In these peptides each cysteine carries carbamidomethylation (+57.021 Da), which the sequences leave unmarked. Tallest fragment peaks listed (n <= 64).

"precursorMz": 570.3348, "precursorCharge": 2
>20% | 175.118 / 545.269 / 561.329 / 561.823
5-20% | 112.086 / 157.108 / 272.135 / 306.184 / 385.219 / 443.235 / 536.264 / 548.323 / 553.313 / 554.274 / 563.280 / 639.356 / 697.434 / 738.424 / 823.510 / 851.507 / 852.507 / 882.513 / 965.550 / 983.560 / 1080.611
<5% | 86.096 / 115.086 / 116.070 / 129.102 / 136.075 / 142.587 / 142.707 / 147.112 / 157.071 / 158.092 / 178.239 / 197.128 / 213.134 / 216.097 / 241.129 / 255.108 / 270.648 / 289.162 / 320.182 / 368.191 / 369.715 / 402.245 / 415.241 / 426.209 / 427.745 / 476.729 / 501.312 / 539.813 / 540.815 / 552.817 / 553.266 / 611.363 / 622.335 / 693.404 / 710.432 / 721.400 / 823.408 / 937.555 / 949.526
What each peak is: 175.118 -> y1 +R | 289.162 -> y2 +N | 402.245 -> y3 +I | 501.312 -> y4 +V | 697.434 -> y6 +PV | 882.513 -> y8 +GQ | 983.560 -> y9 +T | 443.235 -> b4 | 270.648 -> b5²⁺ +P | 639.356 -> b6 +V | 320.182 -> b6²⁺ | 738.424 -> b7 +V | 369.715 -> b7²⁺ | 851.507 -> b8 +I | 965.550 -> b9 +N | 157.108 -> y1-H2O | 158.092 -> y1-NH3 | 272.135 -> y2-NH3 | 385.219 -> y3-NH3 | 241.129 -> b2-NH3 | 426.209 -> b4-NH3 | 622.335 -> b6-NH3 | 721.400 -> b7-NH3 | 415.241 -> a4 | 611.363 -> a6 | 710.432 -> a7 | 823.510 -> a8 | 937.555 -> a9 | 561.329 -> precursor-H2O²⁺ | 561.823 -> precursor-NH3²⁺ | 197.128 -> internal PV | 86.096 -> immonium L/I | 112.086 -> immonium R-NH3
Call: RTGQPVVINR, very high, 99%
PTMs: none
Chemical formula: C48H86N18O14
Calculated mass: 1138.6571 Da
Error: -1.8 ppm
Intensity explained: 70%
Cleavages seen: 8 of 9
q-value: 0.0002
Neutral mass: 1138.655 Da
Stretches of unproven order: G3-Q4

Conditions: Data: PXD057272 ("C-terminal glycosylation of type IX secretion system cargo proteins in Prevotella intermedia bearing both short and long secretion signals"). This one is from Prevotella intermedia ATCC 25611 = DSM 20706. Recorded for this sample: strain: ATCC 25611; medium: brain-heart infusion and tryptic soy broth with hemin, vitamin K and cysteine; time: 24 h growth. The digestion used trypsin. For these measurements the instrument was Orbitrap Fusion Lumos and fragmentation was done by HCD.